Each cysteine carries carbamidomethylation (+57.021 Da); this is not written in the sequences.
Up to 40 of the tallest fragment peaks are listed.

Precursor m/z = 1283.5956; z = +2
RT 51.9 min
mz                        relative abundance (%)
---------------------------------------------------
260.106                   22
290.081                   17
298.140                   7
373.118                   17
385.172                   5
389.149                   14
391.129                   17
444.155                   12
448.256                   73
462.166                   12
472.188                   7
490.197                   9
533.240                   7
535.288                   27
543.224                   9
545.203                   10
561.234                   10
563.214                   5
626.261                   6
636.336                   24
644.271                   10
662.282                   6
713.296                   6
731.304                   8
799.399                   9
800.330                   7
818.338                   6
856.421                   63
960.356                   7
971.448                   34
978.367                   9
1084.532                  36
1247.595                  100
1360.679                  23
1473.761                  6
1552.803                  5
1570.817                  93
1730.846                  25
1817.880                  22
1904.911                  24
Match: VCETATSSCPLIYLDGYTSPGFK 99%
Monoisotopic mass: 2565.1767 Da
Explained intensity: 92%
Source protein: Collagen alpha-1(XII) chain (COL12A1, Q99715)
Protein positions: 2500-2522
Protein's organism: Homo sapiens
Residues the ladder does not order: V1-C2, P20-K23
Marked peaks:
m/z 448.256: y4
m/z 535.288: y5
m/z 636.336: y6
m/z 799.399: y7
m/z 856.421: y8
m/z 971.448: y9
m/z 1084.532: y10
m/z 1247.595: y11
m/z 1360.679: y12
m/z 1473.761: y13
m/z 1570.817: y14
m/z 1730.846: y15
m/z 1817.880: y16
m/z 1904.911: y17
m/z 260.106: b2
m/z 389.149: b3
m/z 490.197: b4
m/z 561.234: b5
m/z 662.282: b6
m/z 1552.803: y14-H2O
m/z 472.188: b4-H2O
m/z 543.224: b5-H2O
m/z 644.271: b6-H2O
m/z 731.304: b7-H2O
m/z 818.338: b8-H2O
m/z 978.367: b9-H2O
m/z 533.240: a5
m/z 290.081: internal CE
m/z 373.118: internal CET-H2O
m/z 391.129: internal CET
m/z 462.166: internal CETA

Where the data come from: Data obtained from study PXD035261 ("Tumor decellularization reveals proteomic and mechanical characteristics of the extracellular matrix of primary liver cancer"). Organism: Homo sapiens. Cleavage enzyme: trypsin. The instrument in this experiment was Orbitrap Fusion Lumos; ions were fragmented by HCD.